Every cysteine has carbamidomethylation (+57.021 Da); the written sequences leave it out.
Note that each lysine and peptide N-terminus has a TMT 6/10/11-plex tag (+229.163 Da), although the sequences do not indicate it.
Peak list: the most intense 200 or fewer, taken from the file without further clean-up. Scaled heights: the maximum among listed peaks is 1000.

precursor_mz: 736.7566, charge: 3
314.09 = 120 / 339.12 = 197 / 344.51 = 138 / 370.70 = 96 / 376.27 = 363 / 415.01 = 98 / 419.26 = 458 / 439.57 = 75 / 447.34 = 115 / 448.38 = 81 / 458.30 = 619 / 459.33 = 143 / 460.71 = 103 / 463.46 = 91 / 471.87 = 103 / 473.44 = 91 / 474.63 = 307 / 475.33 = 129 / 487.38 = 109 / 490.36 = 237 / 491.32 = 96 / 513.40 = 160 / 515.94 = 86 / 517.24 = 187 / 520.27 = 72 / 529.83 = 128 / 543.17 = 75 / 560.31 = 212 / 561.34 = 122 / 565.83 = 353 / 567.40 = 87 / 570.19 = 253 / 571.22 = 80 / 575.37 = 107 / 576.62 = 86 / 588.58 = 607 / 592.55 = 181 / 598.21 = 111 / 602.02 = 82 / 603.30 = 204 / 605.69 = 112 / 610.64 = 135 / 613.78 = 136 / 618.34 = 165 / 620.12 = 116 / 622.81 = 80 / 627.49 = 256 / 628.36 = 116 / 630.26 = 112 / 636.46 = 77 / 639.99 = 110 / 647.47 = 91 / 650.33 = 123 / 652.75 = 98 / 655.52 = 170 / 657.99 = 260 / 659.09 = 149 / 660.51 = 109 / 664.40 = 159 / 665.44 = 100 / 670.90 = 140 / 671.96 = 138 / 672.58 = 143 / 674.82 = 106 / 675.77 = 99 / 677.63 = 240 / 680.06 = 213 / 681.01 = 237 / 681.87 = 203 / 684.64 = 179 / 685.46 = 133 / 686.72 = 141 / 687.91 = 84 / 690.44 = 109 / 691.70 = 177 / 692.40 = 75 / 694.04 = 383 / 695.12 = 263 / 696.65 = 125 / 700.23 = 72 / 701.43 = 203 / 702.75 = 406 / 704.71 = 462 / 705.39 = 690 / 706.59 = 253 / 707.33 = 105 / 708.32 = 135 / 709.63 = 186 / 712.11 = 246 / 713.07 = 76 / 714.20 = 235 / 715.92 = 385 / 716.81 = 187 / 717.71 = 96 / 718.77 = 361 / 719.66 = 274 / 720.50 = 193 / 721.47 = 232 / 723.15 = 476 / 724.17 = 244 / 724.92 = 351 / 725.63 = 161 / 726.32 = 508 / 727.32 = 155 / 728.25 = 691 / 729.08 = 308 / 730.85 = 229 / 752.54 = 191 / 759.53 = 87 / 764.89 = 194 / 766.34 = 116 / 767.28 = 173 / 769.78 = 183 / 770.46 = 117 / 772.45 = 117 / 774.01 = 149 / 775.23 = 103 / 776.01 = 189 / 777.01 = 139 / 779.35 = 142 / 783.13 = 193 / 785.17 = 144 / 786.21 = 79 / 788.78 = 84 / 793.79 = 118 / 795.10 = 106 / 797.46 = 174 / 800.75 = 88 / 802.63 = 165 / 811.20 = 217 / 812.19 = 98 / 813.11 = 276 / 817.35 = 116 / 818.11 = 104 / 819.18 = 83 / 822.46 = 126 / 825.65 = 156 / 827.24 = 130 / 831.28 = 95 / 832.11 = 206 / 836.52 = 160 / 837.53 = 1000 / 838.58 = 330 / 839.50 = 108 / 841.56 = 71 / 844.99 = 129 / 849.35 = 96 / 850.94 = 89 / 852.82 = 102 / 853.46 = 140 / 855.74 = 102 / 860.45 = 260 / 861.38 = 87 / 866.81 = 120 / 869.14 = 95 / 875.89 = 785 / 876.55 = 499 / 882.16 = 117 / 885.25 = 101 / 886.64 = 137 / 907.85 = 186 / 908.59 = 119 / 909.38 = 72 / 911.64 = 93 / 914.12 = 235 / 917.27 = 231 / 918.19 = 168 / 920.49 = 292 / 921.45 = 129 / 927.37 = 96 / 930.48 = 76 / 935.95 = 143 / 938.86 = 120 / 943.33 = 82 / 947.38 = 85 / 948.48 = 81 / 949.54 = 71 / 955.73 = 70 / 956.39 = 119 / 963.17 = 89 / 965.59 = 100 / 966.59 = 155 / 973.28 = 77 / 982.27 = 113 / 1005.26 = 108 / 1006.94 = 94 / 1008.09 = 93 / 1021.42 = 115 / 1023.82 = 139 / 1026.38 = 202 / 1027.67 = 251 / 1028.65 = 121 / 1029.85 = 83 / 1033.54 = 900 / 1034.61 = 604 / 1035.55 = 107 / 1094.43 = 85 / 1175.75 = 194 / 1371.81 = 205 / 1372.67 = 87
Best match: QGSYSPALPLQPLGGHK, probability 99%
Molecular formula: C95[13C]8H164N24[15N]2O27
Matched intensity: 17%
Bonds covered: 9 of 16
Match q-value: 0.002
Protein match: Uncharacterized protein C15orf39 (C15orf39, Q6ZRI6)
Residues: 295-311
Species: Homo sapiens
Neutral mass: 2207.248 Da
Order not shown by the fragments: Q1-P6, P12-L13
Identified fragments: 376.27 is y1; 513.40 is y2; 627.49 is y4; 837.53 is y6; 419.26 is y6 2+; 965.59 is y7; 1175.75 is y9; 588.58 is y9 2+; 849.35 is b6; 920.49 is b7; 1033.54 is b8; 565.83 is b9 2+; 1371.81 is b11; 628.36 is y4 M+1; 838.58 is y6 M+1; 921.45 is b7 M+1; 1034.61 is b8 M+1; 1372.67 is b11 M+1

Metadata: The sample originates from Homo sapiens. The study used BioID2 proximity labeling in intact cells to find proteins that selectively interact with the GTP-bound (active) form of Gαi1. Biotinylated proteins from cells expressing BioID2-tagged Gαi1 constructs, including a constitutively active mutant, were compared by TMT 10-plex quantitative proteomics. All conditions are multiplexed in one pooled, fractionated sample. Protease for the digest: trypsin. Note that the data were acquired on Orbitrap Fusion with CID fragmentation. Expect fragment mass errors of up to 0.5 m/z.